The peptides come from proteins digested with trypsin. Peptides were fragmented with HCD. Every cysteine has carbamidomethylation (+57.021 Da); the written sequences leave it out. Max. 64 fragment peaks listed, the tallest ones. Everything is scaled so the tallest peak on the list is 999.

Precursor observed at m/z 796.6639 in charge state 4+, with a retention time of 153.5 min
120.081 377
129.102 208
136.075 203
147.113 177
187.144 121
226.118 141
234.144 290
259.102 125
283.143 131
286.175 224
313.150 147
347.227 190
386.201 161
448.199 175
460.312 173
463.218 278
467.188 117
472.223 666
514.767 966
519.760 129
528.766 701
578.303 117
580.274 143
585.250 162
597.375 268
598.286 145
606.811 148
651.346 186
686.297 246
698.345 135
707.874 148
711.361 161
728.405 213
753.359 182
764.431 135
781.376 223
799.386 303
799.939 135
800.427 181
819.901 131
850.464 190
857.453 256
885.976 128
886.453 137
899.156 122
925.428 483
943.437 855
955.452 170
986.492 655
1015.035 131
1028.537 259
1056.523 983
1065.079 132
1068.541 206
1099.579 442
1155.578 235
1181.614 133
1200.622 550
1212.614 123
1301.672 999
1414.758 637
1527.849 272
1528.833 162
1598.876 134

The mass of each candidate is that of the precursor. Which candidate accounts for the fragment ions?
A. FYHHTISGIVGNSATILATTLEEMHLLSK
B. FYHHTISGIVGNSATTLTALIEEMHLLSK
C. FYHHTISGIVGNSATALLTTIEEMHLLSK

Answer C: FYHHTISGIVGNSATALLTTIEEMHLLSK. b and y ions matched in the spectrum: 29 for A, 26 for B and 33 for C.

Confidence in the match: almost certain, 99%
Ion assignments: immonium F at 120.081 | y1-H2O at 129.102 | immonium Y at 136.075 | y1 at 147.113 | y2 at 234.144 | int(GNS) at 259.102 | a2 at 283.143 | int(TAL) at 286.175 | y3 at 347.227 | b3 at 448.199 | y4 at 460.312 | b8-H2O^2 at 463.218 | b8^2 at 472.223 | b9-H2O^2 at 519.760 | b9^2 at 528.766 | b10^2 at 578.303 | b4 at 585.250 | y5 at 597.375 | b11^2 at 606.811 | y11^2 at 651.346 | b5 at 686.297 | b13-H2O^2 at 698.345 | y12^2 at 707.874 | y6 at 728.405 | y13^2 at 764.431 | b6-H2O at 781.376 | b6 at 799.386 | y14^2 at 799.939 | b16-H2O^2 at 819.901 | y15^2 at 850.464 | y7 at 857.453 | y16^2 at 885.976 | b8-H2O at 925.428 | b8 at 943.437 | y8 at 986.492 | y19^2 at 1015.035 | b9 at 1056.523 | y9 at 1099.579 | b10 at 1155.578 | y10 at 1200.622 | b11 at 1212.614 | y11 at 1301.672 | y12 at 1414.758 | y13 at 1527.849 | y14 at 1598.876